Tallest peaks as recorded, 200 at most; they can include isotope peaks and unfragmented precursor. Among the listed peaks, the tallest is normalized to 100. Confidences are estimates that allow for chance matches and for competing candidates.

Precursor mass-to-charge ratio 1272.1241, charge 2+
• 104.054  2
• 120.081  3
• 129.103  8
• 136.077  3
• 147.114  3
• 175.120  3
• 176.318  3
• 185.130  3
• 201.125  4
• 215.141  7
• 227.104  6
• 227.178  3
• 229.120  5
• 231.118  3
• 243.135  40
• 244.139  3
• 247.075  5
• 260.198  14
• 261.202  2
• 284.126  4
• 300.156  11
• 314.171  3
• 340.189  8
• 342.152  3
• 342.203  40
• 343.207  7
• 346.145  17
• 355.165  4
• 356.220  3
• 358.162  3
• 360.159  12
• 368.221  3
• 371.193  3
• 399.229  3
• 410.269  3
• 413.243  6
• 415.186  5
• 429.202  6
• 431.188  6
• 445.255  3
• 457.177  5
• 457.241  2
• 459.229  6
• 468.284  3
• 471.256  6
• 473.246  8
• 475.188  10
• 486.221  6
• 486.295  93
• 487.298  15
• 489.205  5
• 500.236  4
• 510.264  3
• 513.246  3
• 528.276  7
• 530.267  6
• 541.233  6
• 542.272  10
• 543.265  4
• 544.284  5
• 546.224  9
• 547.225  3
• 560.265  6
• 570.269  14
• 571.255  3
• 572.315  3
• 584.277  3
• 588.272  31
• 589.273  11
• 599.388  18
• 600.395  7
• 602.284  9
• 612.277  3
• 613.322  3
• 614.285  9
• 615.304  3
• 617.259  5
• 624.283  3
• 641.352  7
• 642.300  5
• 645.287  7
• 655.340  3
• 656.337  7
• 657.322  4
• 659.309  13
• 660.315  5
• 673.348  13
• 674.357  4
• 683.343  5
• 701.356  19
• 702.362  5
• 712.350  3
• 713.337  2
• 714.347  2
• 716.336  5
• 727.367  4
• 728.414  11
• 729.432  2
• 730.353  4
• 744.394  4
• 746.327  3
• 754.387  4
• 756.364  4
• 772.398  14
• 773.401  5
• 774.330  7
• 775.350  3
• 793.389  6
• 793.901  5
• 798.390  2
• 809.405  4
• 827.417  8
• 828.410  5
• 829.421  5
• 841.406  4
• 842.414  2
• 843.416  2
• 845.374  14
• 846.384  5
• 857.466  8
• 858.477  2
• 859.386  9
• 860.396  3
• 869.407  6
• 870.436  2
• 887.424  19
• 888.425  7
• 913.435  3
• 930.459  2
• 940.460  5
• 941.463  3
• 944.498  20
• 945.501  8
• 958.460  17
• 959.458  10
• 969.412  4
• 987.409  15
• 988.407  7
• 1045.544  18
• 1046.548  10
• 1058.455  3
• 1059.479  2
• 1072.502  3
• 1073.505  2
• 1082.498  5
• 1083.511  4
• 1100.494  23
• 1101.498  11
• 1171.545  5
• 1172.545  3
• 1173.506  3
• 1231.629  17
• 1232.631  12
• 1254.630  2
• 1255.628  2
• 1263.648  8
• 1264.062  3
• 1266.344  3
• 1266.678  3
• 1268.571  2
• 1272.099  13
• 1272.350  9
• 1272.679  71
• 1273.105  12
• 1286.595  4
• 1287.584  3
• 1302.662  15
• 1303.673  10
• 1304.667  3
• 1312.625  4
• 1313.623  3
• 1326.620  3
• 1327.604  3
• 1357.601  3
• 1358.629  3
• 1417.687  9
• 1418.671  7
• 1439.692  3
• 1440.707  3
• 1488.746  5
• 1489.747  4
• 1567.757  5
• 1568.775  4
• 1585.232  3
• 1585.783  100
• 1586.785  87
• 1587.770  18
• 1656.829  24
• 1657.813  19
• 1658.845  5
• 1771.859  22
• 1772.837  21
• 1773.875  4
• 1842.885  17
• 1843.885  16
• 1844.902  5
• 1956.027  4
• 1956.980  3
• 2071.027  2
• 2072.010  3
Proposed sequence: LEVMDLADAPADAWTSEELPELK (almost certain)
Molecular formula: C112H175N25O40S | Calculated monoisotopic mass: 2542.2149 Da | Error: +7.4 ppm | Share of listed intensity explained: 57% | Bonds covered: 19 of 22 | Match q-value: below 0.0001
Peak identities:
Imm-M	104.054
y1-18	129.103
y1	147.114
int. LA	185.130
int. EV-28	201.125
a2	215.141
int. PE	227.104
int. EV	229.120
int. VM	231.118
b2	243.135
b2 isotope	244.139
int. MD	247.075
y2	260.198
y2 isotope	261.202
int. DAP	284.126
int. DLA	300.156
int. ELP	340.189
int. EVM-18	342.152
b3	342.203
b3 isotope	343.207
int. VMD	346.145
int. ADAP	355.165
int. EVM	360.159
int. LADA	371.193
int. DLAD	415.186
int. VMDL	459.229
y4-18	468.284
b4	473.246
int. EVMD	475.188
y4	486.295
y4 isotope	487.298
b5-18	570.269
b5	588.272
b5 isotope	589.273
b6-18	683.343
b6	701.356
b6 isotope	702.362
y6	728.414
b7-18	754.387
b7	772.398
b7 isotope	773.401
y14^2	793.389
y7	857.466
y7 isotope	858.477
b8-18	869.407
b8	887.424
b8 isotope	888.425
y17-17^2	913.435
a9	930.459
b9-18	940.460
b9-18 isotope	941.463
y8	944.498
y8 isotope	945.501
b9	958.460
b9 isotope	959.458
y9	1045.544
y9 isotope	1046.548
y10	1231.629
y10 isotope	1232.631
y11	1302.662
y11 isotope	1303.673
y11 2nd isotope	1304.667
b13	1312.625
b13 isotope	1313.623
y12	1417.687
y13	1488.746
y13 isotope	1489.747
y14-18	1567.757
y14	1585.783
y14 isotope	1586.785
y15	1656.829
y16	1771.859
y17	1842.885
y17 isotope	1843.885
y17 2nd isotope	1844.902

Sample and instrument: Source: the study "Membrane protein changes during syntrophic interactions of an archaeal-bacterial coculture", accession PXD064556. Species in the dataset: Nitratidesulfovibrio vulgaris str. Hildenborough and Methanococcus maripaludis S2. Experimental condition: material: whole cells; medium: CCMA medium, anaerobic, 37 °C; time: stationary phase. Digestion of the proteins employed trypsin. Instrument = Orbitrap Exploris 480; fragmentation = HCD.